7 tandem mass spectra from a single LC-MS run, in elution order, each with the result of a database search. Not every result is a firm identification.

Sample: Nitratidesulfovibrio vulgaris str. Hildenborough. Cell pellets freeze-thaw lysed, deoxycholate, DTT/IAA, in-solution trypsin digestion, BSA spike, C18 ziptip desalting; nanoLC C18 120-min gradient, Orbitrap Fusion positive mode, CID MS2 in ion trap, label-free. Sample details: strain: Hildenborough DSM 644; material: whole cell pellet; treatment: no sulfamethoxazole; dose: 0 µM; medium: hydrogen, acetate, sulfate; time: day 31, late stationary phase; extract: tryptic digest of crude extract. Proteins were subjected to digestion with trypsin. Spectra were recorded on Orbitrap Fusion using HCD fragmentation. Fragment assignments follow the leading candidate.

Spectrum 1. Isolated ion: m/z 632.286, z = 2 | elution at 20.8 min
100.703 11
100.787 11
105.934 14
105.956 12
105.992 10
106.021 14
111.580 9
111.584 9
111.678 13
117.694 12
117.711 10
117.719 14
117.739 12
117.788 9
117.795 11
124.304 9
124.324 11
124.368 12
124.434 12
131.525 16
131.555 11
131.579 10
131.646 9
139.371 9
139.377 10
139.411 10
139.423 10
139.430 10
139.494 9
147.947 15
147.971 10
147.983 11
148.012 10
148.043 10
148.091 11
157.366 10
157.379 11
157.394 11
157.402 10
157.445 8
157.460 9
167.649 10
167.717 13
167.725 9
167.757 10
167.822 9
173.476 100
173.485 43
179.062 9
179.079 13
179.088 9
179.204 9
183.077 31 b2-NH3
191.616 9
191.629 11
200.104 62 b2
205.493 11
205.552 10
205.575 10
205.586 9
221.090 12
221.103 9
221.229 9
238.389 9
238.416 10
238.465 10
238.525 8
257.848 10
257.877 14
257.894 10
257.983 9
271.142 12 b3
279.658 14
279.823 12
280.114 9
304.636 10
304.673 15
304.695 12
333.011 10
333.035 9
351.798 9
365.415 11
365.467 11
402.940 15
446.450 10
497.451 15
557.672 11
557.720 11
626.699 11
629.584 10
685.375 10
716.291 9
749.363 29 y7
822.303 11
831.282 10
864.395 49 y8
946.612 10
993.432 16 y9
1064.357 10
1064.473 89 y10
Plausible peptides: {"AQAEN(deam)GAEMVSR": 0.65, "something else": 0.35}

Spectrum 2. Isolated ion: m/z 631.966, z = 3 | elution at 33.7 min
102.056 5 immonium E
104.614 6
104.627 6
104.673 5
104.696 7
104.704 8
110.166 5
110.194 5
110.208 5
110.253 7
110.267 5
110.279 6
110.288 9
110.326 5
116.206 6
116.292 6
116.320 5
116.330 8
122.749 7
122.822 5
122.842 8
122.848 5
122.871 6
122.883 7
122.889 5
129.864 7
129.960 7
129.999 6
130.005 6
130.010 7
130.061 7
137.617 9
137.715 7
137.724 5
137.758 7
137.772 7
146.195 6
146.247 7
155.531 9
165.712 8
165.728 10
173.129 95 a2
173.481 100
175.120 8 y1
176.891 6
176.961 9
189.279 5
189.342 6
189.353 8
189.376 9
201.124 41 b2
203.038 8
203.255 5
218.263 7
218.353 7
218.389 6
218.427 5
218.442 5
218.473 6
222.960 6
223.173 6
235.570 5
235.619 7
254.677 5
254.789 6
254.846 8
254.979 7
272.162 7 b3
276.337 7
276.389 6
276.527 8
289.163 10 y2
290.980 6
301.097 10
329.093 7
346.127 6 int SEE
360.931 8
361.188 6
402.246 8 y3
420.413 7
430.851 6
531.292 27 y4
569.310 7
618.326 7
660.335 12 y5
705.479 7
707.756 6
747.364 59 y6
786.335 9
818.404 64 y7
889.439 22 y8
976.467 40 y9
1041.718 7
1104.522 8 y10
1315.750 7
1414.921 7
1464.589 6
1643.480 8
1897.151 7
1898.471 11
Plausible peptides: {"SIATASEEQSAASEEINR as its M+1 isotope": 0.99}
Share of listed intensity explained: 38%
Bonds covered: 12 of 17

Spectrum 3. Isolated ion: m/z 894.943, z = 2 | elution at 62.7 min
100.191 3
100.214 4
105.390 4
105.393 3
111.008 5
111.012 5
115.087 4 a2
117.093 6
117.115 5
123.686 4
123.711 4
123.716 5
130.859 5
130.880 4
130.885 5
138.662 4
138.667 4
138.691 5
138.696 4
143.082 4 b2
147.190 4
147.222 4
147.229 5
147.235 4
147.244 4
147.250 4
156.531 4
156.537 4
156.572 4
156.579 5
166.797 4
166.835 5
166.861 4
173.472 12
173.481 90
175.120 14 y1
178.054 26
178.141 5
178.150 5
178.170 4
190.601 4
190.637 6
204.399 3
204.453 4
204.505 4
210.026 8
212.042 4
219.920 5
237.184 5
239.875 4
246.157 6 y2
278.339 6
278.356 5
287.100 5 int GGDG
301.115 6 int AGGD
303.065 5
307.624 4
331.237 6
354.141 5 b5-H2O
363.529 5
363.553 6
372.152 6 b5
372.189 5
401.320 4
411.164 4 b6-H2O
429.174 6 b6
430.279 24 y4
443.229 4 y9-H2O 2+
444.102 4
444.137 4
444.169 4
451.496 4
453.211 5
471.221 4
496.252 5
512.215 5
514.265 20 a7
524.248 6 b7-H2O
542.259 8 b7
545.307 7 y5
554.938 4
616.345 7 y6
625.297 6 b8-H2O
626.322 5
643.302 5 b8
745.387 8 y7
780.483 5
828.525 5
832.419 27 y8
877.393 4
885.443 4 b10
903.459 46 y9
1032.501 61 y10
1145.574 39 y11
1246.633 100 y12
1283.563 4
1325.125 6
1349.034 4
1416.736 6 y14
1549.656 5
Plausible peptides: {"AAGGDGITLEASEADALAR as its M+1 isotope": 0.99}
Share of listed intensity explained: 50%
Bonds covered: 14 of 18

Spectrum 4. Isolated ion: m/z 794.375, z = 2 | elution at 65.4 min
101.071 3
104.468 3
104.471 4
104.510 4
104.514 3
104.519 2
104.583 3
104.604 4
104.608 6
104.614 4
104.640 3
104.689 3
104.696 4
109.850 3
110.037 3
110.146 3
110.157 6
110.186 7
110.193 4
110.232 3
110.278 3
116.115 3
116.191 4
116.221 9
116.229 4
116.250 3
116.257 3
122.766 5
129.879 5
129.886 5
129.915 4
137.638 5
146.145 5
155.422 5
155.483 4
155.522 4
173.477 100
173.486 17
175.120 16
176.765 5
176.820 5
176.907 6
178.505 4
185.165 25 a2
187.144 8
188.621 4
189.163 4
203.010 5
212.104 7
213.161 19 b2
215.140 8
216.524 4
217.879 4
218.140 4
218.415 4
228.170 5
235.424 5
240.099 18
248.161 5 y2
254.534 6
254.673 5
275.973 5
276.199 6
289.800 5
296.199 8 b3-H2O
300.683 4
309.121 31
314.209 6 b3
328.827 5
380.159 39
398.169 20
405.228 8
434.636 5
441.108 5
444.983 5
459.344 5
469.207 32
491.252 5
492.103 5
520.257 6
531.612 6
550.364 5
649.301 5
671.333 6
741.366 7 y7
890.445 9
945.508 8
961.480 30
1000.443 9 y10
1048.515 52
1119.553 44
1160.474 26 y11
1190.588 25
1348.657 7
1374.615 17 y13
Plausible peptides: {"VITLC(cam)SGDMGFSATK as its M+1 isotope": 0.55, "something else": 0.45}

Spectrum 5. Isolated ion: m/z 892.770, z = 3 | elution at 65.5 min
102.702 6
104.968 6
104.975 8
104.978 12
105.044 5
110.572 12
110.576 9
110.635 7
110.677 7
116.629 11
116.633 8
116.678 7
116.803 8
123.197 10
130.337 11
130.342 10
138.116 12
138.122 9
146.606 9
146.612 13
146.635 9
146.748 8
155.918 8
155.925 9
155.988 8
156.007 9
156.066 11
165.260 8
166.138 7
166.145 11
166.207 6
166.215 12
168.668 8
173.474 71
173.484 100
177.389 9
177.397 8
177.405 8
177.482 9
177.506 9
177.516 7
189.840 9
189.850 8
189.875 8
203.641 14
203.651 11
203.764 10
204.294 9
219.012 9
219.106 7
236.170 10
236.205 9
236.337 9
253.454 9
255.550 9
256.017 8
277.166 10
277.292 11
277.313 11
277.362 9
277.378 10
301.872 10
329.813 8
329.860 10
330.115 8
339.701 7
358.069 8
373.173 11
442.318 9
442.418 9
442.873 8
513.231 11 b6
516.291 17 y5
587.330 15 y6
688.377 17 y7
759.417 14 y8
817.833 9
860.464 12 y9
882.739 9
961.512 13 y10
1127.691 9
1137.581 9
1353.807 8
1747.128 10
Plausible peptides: {"DAAPGTGGSLPFPSSTGVDTTATAGNVAR as its M+1 isotope": 0.90}
Share of listed intensity explained: 11%
Bonds covered: 7 of 28

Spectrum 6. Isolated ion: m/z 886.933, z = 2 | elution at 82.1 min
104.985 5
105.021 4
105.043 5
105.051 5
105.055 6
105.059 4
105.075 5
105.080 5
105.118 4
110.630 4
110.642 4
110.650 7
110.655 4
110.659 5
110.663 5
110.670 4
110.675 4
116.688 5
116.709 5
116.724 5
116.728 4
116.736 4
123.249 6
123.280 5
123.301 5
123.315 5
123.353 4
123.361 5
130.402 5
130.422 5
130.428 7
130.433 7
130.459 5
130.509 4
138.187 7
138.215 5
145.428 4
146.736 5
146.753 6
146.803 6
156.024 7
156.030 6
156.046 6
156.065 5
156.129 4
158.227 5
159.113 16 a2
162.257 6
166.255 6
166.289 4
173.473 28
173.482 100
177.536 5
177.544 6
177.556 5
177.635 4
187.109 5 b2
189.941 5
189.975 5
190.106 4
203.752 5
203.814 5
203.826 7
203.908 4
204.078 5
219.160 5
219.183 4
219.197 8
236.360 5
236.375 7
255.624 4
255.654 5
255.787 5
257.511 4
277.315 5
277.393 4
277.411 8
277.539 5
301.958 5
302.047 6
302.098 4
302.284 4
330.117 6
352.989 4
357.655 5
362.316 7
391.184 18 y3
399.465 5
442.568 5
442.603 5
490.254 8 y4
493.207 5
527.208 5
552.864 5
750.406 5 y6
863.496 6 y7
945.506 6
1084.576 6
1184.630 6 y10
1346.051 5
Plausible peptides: {"SVTN(deam)GETGYLFLVDEK": 0.40, "something else": 0.60}

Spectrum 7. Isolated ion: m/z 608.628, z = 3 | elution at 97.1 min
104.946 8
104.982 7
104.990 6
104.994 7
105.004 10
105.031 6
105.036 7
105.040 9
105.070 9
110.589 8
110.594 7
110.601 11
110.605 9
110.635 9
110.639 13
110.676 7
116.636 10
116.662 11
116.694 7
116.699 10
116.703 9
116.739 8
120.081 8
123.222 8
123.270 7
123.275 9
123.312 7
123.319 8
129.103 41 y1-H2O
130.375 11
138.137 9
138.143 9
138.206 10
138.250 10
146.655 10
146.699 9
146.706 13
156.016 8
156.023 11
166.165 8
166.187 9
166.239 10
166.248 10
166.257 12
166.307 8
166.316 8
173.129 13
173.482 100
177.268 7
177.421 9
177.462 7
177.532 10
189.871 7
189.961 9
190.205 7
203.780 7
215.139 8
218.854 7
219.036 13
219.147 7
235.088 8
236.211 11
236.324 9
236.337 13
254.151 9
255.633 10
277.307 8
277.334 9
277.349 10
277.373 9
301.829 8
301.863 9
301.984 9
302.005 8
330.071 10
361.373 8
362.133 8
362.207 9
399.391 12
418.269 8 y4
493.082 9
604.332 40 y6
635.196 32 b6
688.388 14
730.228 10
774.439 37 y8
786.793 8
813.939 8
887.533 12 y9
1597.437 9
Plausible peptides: {"C(cam)C(cam)AGGELTSIAVGELTGK as its M+1 isotope": 0.90}
Share of listed intensity explained: 17%
Bonds covered: 5 of 17